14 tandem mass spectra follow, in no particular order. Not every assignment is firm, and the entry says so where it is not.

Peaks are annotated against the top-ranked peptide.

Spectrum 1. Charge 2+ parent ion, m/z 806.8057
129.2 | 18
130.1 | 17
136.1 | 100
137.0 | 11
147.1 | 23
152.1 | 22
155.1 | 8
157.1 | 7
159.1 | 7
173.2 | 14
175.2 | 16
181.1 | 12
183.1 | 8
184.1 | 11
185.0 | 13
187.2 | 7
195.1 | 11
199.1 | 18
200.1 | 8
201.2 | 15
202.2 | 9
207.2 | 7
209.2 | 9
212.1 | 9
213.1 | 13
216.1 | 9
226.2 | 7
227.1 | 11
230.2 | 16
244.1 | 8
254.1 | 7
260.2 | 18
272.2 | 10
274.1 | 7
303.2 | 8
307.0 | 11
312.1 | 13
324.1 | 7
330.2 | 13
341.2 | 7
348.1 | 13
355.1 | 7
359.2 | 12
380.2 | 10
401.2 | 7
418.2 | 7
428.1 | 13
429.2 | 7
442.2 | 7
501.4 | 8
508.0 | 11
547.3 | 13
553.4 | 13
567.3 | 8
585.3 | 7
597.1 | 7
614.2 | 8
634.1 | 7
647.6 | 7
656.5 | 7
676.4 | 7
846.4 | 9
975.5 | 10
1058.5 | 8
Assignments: [(147.1, "y1"), (260.2, "y2"), (359.2, "y3"), (547.3, "y5"), (676.4, "y6"), (230.2, "b2"), (129.2, "y1-H2O"), (846.4, "y8-H3PO4"), (975.5, "y9-H3PO4"), (212.1, "b2-H2O"), (213.1, "b2-NH3"), (442.2, "b4-H3PO4")]
Best match: NDET[Phospho]ES[Phospho]TETSVLK
Confidence in the match: 50%
Also possible: NDET[Phospho]EST[Phospho]ETSVLK (confidence 45%)
From protein: Ankyrin-2 (Ank2, Q8C8R3)

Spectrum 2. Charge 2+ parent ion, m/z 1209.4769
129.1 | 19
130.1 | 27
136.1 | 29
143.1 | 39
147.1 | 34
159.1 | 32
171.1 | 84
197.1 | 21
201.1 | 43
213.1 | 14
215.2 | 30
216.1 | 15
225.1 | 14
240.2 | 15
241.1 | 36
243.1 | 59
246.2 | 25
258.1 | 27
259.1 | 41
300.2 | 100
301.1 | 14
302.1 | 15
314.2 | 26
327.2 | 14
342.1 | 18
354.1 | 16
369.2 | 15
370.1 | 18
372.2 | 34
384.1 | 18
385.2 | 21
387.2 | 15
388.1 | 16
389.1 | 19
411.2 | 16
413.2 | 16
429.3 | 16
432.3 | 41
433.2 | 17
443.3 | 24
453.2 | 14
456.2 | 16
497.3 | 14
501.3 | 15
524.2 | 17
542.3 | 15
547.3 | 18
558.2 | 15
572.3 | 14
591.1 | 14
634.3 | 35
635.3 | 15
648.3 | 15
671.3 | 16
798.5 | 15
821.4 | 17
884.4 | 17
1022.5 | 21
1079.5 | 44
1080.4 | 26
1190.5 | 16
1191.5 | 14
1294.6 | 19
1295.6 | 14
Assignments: [(147.1, "y1"), (246.2, "y2"), (432.3, "y3"), (547.3, "y4"), (634.3, "y5"), (884.4, "y7"), (171.1, "b2"), (300.2, "b3"), (413.2, "b4"), (542.3, "b5"), (671.3, "b6"), (129.1, "y1-H2O"), (130.1, "y1-NH3"), (524.2, "b5-H2O"), (143.1, "a2"), (385.2, "a4"), (136.1, "imm. Y"), (159.1, "imm. W"), (433.2, "y3 M+1"), (635.3, "y5 M+1")]
Best match: VAELEEEQSQGS[Phospho]S[Phospho]SYSDWVK
Confidence in the match: 40%
Also possible: VAELEEEQS[Phospho]QGSS[Phospho]SYSDWVK (confidence 25%); VAELEEEQS[Phospho]QGS[Phospho]SSYSDWVK (confidence 10%); VAELEEEQSQGS[Phospho]SS[Phospho]YSDWVK (confidence 5%)
From protein: Microtubule-associated protein 1A (Map1a, Q9QYR6)

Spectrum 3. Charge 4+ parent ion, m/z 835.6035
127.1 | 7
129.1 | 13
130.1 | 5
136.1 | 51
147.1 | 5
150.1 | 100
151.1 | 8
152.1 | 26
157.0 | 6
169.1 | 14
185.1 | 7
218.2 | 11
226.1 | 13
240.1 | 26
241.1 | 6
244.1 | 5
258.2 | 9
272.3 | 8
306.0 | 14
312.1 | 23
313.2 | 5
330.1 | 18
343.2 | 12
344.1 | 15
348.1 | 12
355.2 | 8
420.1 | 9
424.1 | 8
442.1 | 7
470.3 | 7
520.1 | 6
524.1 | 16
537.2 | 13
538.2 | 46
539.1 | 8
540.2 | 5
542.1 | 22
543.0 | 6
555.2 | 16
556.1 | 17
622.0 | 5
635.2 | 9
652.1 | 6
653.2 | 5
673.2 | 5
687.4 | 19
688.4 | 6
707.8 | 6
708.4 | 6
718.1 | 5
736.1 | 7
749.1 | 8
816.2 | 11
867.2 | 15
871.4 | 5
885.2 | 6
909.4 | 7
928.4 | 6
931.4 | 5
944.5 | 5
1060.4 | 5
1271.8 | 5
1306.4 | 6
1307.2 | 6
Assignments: none made
Best match: unknown

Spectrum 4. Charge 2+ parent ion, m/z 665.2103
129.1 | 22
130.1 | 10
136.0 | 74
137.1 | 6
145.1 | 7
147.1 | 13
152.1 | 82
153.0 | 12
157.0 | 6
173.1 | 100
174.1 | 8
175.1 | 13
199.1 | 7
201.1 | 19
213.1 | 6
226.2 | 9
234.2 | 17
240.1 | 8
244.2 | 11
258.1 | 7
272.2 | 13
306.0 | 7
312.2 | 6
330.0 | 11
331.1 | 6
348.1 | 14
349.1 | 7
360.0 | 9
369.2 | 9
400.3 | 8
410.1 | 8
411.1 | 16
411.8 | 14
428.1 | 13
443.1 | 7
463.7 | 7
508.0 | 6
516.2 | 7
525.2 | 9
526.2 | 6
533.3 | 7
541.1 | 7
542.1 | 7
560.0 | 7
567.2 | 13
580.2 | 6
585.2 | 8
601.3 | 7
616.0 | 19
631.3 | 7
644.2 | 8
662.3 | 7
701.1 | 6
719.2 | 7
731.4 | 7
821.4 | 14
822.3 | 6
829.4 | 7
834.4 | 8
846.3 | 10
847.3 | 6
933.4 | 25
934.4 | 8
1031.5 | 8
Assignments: [(147.1, "y1"), (234.2, "y2"), (631.3, "y5"), (201.1, "b2"), (129.1, "y1-H2O"), (533.3, "y5-H3PO4"), (662.3, "y6-H3PO4"), (829.4, "y7-H2O"), (1031.5, "y9-H3PO4"), (516.2, "y9-H3PO4²⁺"), (601.3, "b6-H3PO4"), (173.1, "a2")]
Best match: SLS[Phospho]DSES[Phospho]DDSK
Confidence in the match: 70%
Also possible: SLSDS[Phospho]ES[Phospho]DDSK (confidence 20%); SLS[Phospho]DS[Phospho]ESDDSK (confidence 5%)
From protein: Chromobox protein homolog 3 (Cbx3, P23198)

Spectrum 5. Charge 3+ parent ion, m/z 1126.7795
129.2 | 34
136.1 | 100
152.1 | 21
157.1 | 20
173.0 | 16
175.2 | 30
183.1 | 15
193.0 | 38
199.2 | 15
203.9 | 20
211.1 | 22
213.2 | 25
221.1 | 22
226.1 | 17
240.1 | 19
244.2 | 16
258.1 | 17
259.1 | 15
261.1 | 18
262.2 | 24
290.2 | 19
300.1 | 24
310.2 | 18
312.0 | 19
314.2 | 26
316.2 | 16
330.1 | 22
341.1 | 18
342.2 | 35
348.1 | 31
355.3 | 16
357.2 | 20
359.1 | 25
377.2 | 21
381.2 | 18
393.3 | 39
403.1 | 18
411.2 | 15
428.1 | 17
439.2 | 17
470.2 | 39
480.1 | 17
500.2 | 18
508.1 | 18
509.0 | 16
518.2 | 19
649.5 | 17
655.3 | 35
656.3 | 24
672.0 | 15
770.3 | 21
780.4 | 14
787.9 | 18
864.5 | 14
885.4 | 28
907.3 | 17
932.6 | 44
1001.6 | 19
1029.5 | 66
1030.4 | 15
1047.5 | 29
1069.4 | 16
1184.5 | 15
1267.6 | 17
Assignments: none made
Best match: unidentified

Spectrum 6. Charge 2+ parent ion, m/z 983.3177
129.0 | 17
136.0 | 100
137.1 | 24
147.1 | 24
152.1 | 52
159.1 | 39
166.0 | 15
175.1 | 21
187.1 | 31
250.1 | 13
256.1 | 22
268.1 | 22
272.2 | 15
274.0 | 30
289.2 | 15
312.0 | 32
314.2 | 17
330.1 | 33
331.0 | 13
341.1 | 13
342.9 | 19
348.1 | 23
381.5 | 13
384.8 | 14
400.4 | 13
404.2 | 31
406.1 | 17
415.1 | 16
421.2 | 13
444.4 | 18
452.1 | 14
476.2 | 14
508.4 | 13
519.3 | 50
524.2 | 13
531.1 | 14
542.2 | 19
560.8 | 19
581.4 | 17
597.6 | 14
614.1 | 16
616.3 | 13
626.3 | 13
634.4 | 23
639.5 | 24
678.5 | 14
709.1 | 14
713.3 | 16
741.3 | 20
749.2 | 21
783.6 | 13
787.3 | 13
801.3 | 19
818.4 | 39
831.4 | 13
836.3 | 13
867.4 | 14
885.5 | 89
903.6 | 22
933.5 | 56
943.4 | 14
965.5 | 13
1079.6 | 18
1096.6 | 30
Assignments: [(147.1, "y1"), (404.2, "y3"), (519.3, "y4"), (634.4, "y5"), (749.2, "y6"), (187.1, "b2"), (274.0, "b3"), (476.2, "b5"), (129.0, "y1-H2O"), (616.3, "y5-H2O"), (818.4, "y7-H3PO4"), (933.5, "y8-H3PO4"), (256.1, "b3-H2O"), (159.1, "a2"), (136.0, "imm. Y")]
Best match: DASSDS[Phospho]EYDS[Phospho]DDDRTK
Confidence in the match: 65%
Also possible: DASS[Phospho]DSEYDS[Phospho]DDDRTK (confidence 30%)
From protein: Eukaryotic translation initiation factor 5B (Eif5b, Q05D44)

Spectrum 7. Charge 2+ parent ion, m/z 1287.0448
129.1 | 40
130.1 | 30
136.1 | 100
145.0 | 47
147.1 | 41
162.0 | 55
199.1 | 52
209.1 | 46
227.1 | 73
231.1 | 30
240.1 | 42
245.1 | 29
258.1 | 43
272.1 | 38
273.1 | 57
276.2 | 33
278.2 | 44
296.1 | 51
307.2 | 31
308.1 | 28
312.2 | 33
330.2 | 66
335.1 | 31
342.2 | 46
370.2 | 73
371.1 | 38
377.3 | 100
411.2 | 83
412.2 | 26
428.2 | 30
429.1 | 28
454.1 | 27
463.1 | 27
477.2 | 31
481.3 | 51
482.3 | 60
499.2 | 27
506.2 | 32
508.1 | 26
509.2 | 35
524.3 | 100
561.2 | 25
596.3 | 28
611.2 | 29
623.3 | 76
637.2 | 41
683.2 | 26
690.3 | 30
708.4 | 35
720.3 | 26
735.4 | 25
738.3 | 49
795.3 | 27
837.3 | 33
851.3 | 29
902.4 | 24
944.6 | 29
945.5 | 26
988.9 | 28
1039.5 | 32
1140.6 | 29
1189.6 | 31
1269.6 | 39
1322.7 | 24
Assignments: [(147.1, "y1"), (276.2, "y2"), (377.3, "y3"), (524.3, "y4"), (623.3, "y5"), (738.3, "y6"), (851.3, "y7"), (1039.5, "y9"), (1140.6, "y10"), (1269.6, "y11"), (735.4, "y13²⁺"), (227.1, "b2"), (499.2, "b5"), (596.3, "b6"), (129.1, "y1-H2O"), (720.3, "y6-H2O"), (1322.7, "y12-H2O"), (988.9, "y18-H3PO4²⁺"), (209.1, "b2-H2O"), (296.1, "b3-H2O"), (199.1, "a2")]
Best match: EPSGQPEDS[Phospho]PEAETSTLDVFTEK
Confidence in the match: 95%
Matched intensity: 36% | From protein: Phosphofurin acidic cluster sorting protein 2 (Pacs2, Q3V3Q7)

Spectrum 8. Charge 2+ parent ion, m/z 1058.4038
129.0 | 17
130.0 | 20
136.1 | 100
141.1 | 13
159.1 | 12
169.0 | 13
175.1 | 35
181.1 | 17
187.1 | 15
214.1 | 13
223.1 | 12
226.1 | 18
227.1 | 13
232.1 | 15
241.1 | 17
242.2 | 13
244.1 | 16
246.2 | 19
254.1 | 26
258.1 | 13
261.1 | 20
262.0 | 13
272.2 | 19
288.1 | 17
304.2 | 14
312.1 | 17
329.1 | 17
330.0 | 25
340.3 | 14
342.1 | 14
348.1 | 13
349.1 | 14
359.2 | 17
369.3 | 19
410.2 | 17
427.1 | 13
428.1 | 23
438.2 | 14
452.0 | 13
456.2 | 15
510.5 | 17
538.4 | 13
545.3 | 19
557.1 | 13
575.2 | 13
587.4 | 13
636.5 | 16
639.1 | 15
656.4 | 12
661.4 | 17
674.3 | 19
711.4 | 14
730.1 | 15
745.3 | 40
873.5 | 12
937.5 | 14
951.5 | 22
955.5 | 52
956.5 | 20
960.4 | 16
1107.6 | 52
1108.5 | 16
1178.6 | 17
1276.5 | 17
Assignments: [(175.1, "y1"), (304.2, "y2"), (545.3, "y4"), (674.3, "y5"), (745.3, "y6"), (955.5, "y8"), (656.4, "y5-H2O"), (937.5, "y8-H2O"), (1276.5, "y11-H3PO4"), (254.1, "b3-H3PO4"), (456.2, "b5-H3PO4"), (956.5, "y8 M+1")]
Best match: S[Phospho]PSDSSTAS[Phospho]T[Phospho]PIAEQIER
Confidence in the match: 30%
Also possible: SPSDS[Phospho]STAS[Phospho]T[Phospho]PIAEQIER (confidence 10%); S[Phospho]PSDSS[Phospho]TAST[Phospho]PIAEQIER (confidence 10%); S[Phospho]PSDSST[Phospho]AST[Phospho]PIAEQIER (confidence 5%)

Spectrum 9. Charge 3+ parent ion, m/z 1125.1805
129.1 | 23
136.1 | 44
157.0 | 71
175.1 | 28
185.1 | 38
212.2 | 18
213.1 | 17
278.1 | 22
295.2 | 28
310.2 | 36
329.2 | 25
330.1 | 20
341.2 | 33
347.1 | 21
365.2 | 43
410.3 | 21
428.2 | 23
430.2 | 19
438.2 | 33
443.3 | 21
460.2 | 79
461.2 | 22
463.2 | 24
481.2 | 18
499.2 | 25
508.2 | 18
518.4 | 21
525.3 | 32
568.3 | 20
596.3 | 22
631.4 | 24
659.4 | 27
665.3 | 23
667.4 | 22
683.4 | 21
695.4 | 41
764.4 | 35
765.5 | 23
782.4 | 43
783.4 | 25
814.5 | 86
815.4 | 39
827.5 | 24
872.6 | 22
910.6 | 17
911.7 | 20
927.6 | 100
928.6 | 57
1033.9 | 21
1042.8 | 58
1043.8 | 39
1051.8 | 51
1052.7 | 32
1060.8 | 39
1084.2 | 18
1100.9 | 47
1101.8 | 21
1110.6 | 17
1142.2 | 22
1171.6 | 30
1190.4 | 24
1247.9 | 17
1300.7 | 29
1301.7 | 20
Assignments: [(175.1, "y1"), (460.2, "y4"), (295.2, "y5²⁺"), (814.5, "y7"), (927.6, "y8"), (1042.8, "y9"), (1171.6, "y10"), (1300.7, "y11"), (1100.9, "y19²⁺"), (185.1, "b2"), (525.3, "b5"), (683.4, "b7"), (782.4, "b8"), (443.3, "y4-NH3"), (1142.2, "y20-H3PO4²⁺"), (508.2, "b5-NH3"), (665.3, "b7-H2O"), (764.4, "b8-H2O"), (157.0, "a2 or y1-H2O"), (1051.8, "y19-H3PO4²⁺ or y18²⁺"), (461.2, "y4 M+1"), (783.4, "b8 M+1"), (815.4, "y7 M+1"), (928.6, "y8 M+1"), (1043.8, "y9 M+1"), (1301.7, "y11 M+1")]
Best match: SPPDQSAVPNT[Phospho]PPST[Phospho]PVKLEEDLPQEPTSR
Confidence in the match: 75%
Also possible: SPPDQSAVPNT[Phospho]PPS[Phospho]TPVKLEEDLPQEPTSR (confidence 15%)
From protein: Alpha-adducin (Add1, Q9QYC0)

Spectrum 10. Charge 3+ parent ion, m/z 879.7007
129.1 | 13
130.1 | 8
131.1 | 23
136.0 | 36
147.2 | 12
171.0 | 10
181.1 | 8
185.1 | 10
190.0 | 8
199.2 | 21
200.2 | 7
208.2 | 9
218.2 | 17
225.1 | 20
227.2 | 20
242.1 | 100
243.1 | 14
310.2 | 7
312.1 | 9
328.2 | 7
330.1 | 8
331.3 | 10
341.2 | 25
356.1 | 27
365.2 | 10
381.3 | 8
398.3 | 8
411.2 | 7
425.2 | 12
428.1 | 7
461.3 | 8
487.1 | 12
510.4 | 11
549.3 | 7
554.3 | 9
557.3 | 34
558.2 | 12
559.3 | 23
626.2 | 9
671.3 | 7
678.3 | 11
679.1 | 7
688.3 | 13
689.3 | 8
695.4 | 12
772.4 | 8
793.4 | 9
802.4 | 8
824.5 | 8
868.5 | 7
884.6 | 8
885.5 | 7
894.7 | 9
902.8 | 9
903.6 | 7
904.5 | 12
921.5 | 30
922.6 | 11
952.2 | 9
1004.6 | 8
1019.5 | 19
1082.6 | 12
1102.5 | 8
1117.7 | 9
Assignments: [(147.2, "y1"), (218.2, "y2"), (331.3, "y3"), (557.3, "y5"), (559.3, "y9²⁺"), (242.1, "b2"), (341.2, "b3"), (129.1, "y1-H2O"), (626.2, "y6-H3PO4"), (793.4, "y7-H3PO4"), (1019.5, "y9-H3PO4"), (225.1, "b2-NH3"), (558.2, "y5 M+1")]
Best match: LQVPTPEEMSNLT[Phospho]PES[Phospho]S[Phospho]PELAK
Confidence in the match: 70%
Also possible: LQVPTPEEMS[Phospho]NLTPES[Phospho]S[Phospho]PELAK (confidence 15%); LQVPT[Phospho]PEEMSNLTPES[Phospho]S[Phospho]PELAK (confidence 10%)
From protein: Serine/threonine-protein kinase BRSK2 (Brsk2, Q69Z98)

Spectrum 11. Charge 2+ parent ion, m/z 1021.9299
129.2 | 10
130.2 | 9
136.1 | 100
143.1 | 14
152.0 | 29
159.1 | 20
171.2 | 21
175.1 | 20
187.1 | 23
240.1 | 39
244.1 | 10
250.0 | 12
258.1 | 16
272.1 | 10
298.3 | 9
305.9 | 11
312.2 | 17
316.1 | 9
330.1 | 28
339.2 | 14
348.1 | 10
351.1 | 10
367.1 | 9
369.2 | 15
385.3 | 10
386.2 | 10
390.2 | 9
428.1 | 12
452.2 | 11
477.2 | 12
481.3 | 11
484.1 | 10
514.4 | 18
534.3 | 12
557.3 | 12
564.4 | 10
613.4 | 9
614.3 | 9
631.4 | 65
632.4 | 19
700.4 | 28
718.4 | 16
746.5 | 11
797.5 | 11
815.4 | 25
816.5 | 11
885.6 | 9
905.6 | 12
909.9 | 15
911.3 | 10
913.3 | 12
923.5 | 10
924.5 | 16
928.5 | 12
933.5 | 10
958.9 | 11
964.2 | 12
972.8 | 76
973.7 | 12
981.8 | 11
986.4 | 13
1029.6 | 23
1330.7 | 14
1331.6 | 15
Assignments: [(175.1, "y1"), (390.2, "y3"), (477.2, "y4"), (534.3, "y5"), (631.4, "y6"), (913.3, "y8"), (564.4, "y10²⁺"), (171.2, "b2"), (258.1, "b3"), (244.1, "y2-H2O"), (613.4, "y6-H2O"), (700.4, "y7-H3PO4"), (815.4, "y8-H3PO4"), (928.5, "y9-H3PO4"), (1029.6, "y10-H3PO4"), (1330.7, "y13-H3PO4"), (240.1, "b3-H2O"), (339.2, "b4-H2O"), (143.1, "a2"), (972.8, "parent-H3PO4²⁺"), (632.4, "y6 M+1"), (816.5, "y8-H3PO4 M+1")]
Best match: VASVEEGDETLDS[Phospho]PGSQSR
Confidence in the match: 98%
Matched intensity: 43% | From protein: 1-phosphatidylinositol 4,5-bisphosphate phosphodiesterase eta-2 (Plch2, A2AP18)

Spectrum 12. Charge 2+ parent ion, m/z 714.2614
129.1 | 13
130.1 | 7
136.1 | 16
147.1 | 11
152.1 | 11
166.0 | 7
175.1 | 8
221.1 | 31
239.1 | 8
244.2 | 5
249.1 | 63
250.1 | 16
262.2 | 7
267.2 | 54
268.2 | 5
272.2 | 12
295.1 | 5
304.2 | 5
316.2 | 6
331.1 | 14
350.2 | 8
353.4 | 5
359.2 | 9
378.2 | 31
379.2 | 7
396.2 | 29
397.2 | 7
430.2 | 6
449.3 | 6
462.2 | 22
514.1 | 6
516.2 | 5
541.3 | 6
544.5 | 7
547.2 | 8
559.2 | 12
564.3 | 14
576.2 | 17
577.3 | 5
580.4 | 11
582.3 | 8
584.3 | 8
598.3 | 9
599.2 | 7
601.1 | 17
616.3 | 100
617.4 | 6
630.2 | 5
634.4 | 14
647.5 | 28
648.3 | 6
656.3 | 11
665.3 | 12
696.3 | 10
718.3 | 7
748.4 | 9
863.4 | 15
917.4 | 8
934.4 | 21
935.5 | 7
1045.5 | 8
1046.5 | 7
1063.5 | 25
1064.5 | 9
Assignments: [(147.1, "y1"), (262.2, "y2"), (267.2, "b2"), (396.2, "b3"), (582.3, "b5"), (129.1, "y1-H2O"), (244.2, "y2-H2O"), (331.1, "y3-H3PO4"), (462.2, "y4-H3PO4"), (576.2, "y5-H3PO4"), (656.3, "y5-H2O"), (647.5, "y6-H3PO4"), (748.4, "y7-H3PO4"), (863.4, "y8-H3PO4"), (934.4, "y9-H3PO4"), (1063.5, "y10-H3PO4"), (249.1, "b2-H2O"), (378.2, "b3-H2O"), (449.3, "b4-H2O"), (564.3, "b5-H2O"), (239.1, "a2"), (379.2, "b3-H2O M+1"), (397.2, "b3 M+1"), (577.3, "y5-H3PO4 M+1"), (648.3, "y6-H3PO4 M+1"), (935.5, "y9-H3PO4 M+1"), (1064.5, "y10-H3PO4 M+1")]
Best match: EHEADTANMS[Phospho]DK
Confidence in the match: 95%
Also possible: EHEADT[Phospho]ANMSDK (confidence 5%)
Matched intensity: 51% | From protein: N-alpha-acetyltransferase 15, NatA auxiliary subunit (Naa15, Q80UM3)

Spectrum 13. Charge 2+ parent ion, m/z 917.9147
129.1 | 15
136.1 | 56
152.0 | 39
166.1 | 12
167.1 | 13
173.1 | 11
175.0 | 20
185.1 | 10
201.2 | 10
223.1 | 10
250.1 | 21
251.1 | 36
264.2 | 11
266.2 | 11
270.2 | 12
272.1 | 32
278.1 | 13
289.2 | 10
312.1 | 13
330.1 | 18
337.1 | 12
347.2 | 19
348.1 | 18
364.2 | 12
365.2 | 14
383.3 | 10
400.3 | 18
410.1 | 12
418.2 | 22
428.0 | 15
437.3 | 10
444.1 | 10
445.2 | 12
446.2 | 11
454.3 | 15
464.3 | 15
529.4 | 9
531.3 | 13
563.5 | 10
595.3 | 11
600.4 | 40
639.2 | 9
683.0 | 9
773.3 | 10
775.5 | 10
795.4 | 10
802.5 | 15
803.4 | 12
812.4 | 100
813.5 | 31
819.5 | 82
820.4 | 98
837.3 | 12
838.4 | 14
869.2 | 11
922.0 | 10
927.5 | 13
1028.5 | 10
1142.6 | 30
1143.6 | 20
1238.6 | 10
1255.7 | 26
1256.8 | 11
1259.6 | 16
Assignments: [(175.0, "y1"), (272.1, "y2"), (400.3, "y3"), (529.4, "y4"), (600.4, "y5"), (812.4, "y7"), (927.5, "y8"), (464.3, "y8²⁺"), (1028.5, "y9"), (1142.6, "y10"), (1255.7, "y11"), (795.4, "y7-NH3"), (595.3, "b6-H3PO4"), (383.3, "b4-H3PO4 or y3-NH3"), (869.2, "parent-H3PO4²⁺"), (813.5, "y7 M+1"), (1143.6, "y10 M+1"), (1256.8, "y11 M+1")]
Best match: ES[Phospho]PSVLNTDPDAEKPR
Confidence in the match: 65%
Also possible: ESPS[Phospho]VLNTDPDAEKPR (confidence 30%)
From protein: Potassium/sodium hyperpolarization-activated cyclic nucleotide-gated channel 1 (Hcn1, O88704)

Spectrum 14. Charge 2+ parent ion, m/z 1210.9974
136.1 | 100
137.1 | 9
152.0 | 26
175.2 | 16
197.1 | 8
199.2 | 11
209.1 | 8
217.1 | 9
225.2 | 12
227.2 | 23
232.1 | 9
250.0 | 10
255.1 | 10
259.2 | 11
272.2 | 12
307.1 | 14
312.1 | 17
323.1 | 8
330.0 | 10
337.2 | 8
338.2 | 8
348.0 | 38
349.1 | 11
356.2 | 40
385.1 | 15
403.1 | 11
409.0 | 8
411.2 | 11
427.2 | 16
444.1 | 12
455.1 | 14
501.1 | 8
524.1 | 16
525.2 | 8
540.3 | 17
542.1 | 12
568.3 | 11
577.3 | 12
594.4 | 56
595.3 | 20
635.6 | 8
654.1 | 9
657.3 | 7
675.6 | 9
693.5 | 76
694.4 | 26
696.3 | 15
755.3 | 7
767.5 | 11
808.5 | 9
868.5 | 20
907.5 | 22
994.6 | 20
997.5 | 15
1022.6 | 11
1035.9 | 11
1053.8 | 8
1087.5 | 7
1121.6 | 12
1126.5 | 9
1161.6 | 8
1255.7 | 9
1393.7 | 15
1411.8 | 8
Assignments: [(175.2, "y1"), (272.2, "y2"), (594.4, "y6"), (693.5, "y7"), (808.5, "y8"), (907.5, "y9"), (1022.6, "y10"), (1121.6, "y11"), (755.3, "b6"), (255.1, "y2-NH3"), (577.3, "y6-NH3"), (994.6, "y19-H3PO4²⁺"), (455.1, "b4-H2O"), (657.3, "b6-H3PO4"), (1087.5, "b10-H3PO4"), (595.3, "y6 M+1"), (694.4, "y7 M+1")]
Best match: TFSHS[Phospho]DGEDEDVDVDVPGPAPR
Confidence in the match: 35%
Also possible: T[Phospho]FSHSDGEDEDVDVDVPGPAPR (confidence 30%); TFS[Phospho]HSDGEDEDVDVDVPGPAPR (confidence 30%)
From protein: High affinity cAMP-specific and IBMX-insensitive 3',5'-cyclic phosphodiesterase 8A (Pde8a, O88502)

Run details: This one is from Mus musculus. The instrument was Orbitrap Fusion Lumos. Fragment tolerance: 0.5 m/z.